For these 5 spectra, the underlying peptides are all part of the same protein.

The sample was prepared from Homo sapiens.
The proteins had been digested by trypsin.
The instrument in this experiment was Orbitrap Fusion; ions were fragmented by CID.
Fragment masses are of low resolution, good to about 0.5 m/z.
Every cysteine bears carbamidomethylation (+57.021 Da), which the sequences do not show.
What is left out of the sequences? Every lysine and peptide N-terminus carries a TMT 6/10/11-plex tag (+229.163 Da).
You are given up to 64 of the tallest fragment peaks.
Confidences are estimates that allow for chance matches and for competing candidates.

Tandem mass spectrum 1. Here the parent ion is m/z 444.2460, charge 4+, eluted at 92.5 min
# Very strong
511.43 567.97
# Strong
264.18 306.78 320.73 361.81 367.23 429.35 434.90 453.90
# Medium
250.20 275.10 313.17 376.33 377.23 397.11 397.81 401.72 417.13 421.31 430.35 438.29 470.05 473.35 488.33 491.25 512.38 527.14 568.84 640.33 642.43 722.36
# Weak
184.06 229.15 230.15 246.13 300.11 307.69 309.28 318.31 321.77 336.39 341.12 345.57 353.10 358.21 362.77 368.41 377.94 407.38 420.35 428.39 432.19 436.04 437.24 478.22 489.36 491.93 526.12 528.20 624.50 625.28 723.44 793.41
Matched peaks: 184.06 b1 2+; 264.18 b2 2+; 313.17 y5 2+; 320.73 b3 2+; 361.81 y6 2+; 367.23 b1; 368.41 b1 iso1; 377.23 b4 2+; 397.11 y7 2+; 417.13 y3; 434.90 b5 2+; 453.90 y8 2+; 488.33 y4; 489.36 y4 iso1; 491.25 b6 2+ or b11 3+; 511.43 y9 2+; 527.14 b2 or b7 2+; 567.97 y10 2+; 624.50 y11 2+; 625.28 y5; 640.33 b3; 722.36 y6; 723.44 y6 iso1; 793.41 y7
Peptide: HCLLDIAPHAIER
Certainty: 0.99
Competing matches: none in contention

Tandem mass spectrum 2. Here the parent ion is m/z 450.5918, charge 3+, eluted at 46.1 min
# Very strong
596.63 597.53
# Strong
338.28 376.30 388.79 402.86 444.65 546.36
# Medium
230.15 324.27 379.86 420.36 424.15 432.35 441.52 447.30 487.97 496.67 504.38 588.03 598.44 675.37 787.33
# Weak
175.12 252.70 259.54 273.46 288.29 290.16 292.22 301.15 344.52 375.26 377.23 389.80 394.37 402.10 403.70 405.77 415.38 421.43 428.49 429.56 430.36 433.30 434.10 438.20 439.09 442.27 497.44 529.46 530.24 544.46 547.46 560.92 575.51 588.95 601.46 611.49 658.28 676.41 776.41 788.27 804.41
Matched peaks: 338.28 y4 2+ or b3 2+; 376.30 y1; 377.23 y1 iso1; 402.86 y5 2+ or b4 2+; 444.65 parent-H2O 3+; 447.30 y2; 487.97 b6 2+; 546.36 y3; 547.46 y3 iso1; 658.28 b3-NH3; 675.37 b3 or y4
Peptide: RCEEVAK
Certainty: 0.95
Competing matches: none in contention

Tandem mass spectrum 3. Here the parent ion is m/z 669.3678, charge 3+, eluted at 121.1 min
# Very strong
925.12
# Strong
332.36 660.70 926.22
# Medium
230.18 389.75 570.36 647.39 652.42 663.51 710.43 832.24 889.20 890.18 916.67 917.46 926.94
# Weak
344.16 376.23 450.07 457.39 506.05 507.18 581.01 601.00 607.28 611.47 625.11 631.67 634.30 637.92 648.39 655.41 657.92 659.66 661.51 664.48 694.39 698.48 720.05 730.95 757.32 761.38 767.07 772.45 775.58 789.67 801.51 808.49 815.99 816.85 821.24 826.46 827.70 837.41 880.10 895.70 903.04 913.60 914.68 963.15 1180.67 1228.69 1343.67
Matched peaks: 332.36 y3 2+; 344.16 b1; 389.75 y4 2+; 457.39 b2; 570.36 b3; 663.51 y3; 664.48 y3 iso1; 698.48 b4; 775.58 y10 2+; 808.49 b5-H2O; 826.46 b5; 832.24 y11 2+; 913.60 b6; 914.68 b6 iso1; 916.67 b11 2+; 1180.67 y7; 1228.69 b8; 1343.67 b9
Peptide: NLLQQSWEDMKR
Certainty: 0.99
Competing matches: none in contention

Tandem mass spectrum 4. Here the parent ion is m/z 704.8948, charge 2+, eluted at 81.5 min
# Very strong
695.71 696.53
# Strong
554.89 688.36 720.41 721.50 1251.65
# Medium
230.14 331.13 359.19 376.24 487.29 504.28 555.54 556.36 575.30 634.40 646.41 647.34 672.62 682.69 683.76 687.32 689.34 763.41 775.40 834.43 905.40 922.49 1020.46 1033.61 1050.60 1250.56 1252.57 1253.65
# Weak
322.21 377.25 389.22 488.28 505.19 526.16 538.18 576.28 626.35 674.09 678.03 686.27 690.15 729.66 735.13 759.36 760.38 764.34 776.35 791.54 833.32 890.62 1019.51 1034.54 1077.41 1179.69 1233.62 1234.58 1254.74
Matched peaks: 331.13 a1; 359.19 b1; 376.24 y1; 377.25 y1 iso1; 487.29 b2; 488.28 b2 iso1; 504.28 y2; 505.19 y2 iso1; 575.30 y3; 576.28 y3 iso1; 634.40 b3; 646.41 y4; 647.34 y4 iso1; 695.71 parent-H2O 2+; 763.41 b4; 764.34 b4 iso1; 775.40 y5; 834.43 b5; 905.40 b6; 922.49 y6; 1033.61 b7 or y7-NH3; 1050.60 y7
Peptide: EQFEAAQK
Certainty: 0.99
Competing matches: none in contention

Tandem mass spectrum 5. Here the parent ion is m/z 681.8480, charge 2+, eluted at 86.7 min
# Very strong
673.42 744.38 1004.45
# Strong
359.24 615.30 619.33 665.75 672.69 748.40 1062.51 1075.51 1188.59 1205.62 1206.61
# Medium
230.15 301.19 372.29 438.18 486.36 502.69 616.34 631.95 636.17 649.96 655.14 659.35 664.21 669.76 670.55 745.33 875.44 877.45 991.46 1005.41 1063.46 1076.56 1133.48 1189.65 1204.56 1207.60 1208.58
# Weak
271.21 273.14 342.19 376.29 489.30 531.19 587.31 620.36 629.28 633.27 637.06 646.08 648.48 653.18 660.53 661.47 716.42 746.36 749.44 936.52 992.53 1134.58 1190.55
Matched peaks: 271.21 y2-NH3; 273.14 a1; 301.19 b1; 342.19 y3-NH3; 359.24 y3; 372.29 b2; 486.36 b3; 587.31 a4; 615.30 b4; 616.34 b4 iso1; 619.33 y5; 620.36 y5 iso1; 672.69 parent-H2O 2+; 716.42 a5; 744.38 b5; 745.33 b5 iso1; 748.40 y6; 749.44 y6 iso1; 875.44 b6; 877.45 y7; 991.46 y8; 992.53 y8 iso1; 1004.45 b7; 1005.41 b7 iso1; 1062.51 y9; 1063.46 y9 iso1; 1075.51 b8; 1076.56 b8 iso1; 1188.59 b9; 1189.65 b9 iso1
Peptide: AANEEMEALR
Certainty: 0.99
Competing matches: none in contention

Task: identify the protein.
Disks large homolog 5 (DLG5, Q8TDM6).